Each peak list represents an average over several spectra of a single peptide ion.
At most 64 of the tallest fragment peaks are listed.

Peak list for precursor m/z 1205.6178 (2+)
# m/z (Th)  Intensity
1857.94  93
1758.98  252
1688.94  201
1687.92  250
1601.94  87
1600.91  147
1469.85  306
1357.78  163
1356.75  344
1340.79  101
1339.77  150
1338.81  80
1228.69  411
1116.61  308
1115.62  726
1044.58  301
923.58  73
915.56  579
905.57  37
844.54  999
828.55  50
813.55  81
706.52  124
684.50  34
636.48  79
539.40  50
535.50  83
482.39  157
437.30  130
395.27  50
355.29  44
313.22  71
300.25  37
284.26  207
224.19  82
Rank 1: QLPDVVASMLQIAEAPGLEDGTR (high)
Intensity explained: 87%; Cleavages seen: 11 of 22
Annotated peaks: 224.19 -> b2-H2O, 437.30 -> b4-NH3, 535.50 -> b5-H2O, 706.52 -> b7-NH3, 844.54 -> y8, 915.56 -> y9, 923.58 -> b9-H2O, 1044.58 -> y10, 1115.62 -> y11, 1116.61 -> y11 13C, 1228.69 -> y12, 1338.81 -> a13 or y13-H2O, 1339.77 -> y13-NH3, 1340.79 -> y13-NH3 13C, 1356.75 -> y13, 1357.78 -> y13 13C, 1469.85 -> y14, 1600.91 -> y15, 1601.94 -> y15 13C, 1687.92 -> y16, 1688.94 -> y16 13C, 1758.98 -> y17, 1857.94 -> y18

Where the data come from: The material is from Zea mays. Fragmentation method: HCD. MS2 resolution: low (0.5 m/z tolerance).